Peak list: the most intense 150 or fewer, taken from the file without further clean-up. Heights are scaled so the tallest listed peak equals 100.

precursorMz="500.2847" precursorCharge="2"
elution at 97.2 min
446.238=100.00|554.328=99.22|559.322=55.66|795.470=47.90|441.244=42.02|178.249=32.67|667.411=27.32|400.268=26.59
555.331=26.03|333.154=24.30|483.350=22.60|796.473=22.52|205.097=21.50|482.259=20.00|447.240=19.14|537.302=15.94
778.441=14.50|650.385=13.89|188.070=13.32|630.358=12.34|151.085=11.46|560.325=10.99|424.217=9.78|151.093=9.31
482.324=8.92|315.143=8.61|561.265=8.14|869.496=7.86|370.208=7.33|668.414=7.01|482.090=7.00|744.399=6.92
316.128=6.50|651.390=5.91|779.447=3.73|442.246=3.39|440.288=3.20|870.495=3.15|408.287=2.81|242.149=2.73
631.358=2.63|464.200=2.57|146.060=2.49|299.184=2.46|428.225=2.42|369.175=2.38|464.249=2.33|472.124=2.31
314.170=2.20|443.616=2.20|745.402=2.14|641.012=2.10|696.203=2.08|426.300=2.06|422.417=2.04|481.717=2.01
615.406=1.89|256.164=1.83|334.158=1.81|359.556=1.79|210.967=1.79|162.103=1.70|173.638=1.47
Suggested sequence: AALNALLQW - 99%
Mods: none | Precursor mass error: -0.1 ppm | Matched intensity: 74% | Taxon: Homo sapiens | Residues whose order the peaks leave open: A1-L3
Ion assignments:
205.097  y1
333.154  y2
446.238  y3
559.322  y4
630.358  y5
744.399  y6
256.164  b3
370.208  b4
441.244  b5
554.328  b6
667.411  b7
795.470  b8
315.143  y2-H2O
316.128  y2-NH3
428.225  y3-H2O
424.217  b5-NH3
537.302  b6-NH3
650.385  b7-NH3
778.441  b8-NH3
242.149  int. LQ
334.158  y2 13C
442.246  b5 13C
447.240  y3 13C
555.331  b6 13C
560.325  y4 13C
631.358  y5 13C
651.390  b7-NH3 13C
668.414  b7 13C
745.402  y6 13C
779.447  b8-NH3 13C
796.473  b8 13C

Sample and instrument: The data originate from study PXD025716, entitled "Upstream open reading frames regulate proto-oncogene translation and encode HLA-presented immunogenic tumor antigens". Organism(s): Homo sapiens. Conditions of this sample: material: CD34-enriched hematopoietic progenitor cells from mobilized blood; clinical group: benign (no hematological malignancy); extract: HLA class I peptides (W6/32 immunoaffinity); method: nano-LC-MS/MS, Orbitrap Fusion Lumos, CID, positive. No protease was added before measurement. Fragmentation by CID.